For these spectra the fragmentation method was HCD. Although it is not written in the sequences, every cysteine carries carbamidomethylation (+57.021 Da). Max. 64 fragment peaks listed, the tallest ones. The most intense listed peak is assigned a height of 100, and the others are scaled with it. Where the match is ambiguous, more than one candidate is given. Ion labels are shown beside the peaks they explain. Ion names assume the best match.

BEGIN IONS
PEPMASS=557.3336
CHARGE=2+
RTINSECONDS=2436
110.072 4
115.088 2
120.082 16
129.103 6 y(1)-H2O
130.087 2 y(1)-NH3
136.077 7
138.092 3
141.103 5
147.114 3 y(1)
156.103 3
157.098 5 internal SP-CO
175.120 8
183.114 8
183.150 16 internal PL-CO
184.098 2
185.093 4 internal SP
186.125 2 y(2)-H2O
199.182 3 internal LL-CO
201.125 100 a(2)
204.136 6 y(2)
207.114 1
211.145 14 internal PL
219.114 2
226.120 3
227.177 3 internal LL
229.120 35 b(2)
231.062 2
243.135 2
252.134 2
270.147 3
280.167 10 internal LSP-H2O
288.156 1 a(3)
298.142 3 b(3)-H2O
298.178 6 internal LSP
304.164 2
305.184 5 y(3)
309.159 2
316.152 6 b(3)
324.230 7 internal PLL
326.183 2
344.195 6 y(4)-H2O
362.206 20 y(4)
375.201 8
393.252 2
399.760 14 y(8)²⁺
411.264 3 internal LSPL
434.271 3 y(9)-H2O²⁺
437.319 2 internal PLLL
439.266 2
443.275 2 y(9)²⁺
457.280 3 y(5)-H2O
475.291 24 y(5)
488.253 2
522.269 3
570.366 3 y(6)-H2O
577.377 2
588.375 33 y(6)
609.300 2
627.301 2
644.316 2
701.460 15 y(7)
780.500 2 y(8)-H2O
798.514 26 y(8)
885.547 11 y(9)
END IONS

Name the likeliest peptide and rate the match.
DLSPLLLGTGK, probability 0.99

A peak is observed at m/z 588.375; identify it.
At m/z 588.375: y(6), corresponding to the last 6 residues (LLGTGK), charge 1+.

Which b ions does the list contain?
b2 and b3.

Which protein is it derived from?
Arylsulfatase A (ARSA, P15289), residues 357 to 367.

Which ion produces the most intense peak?
Peak m/z 201.125 -> a(2): the first 2 residues (DL), charge 1+, minus CO.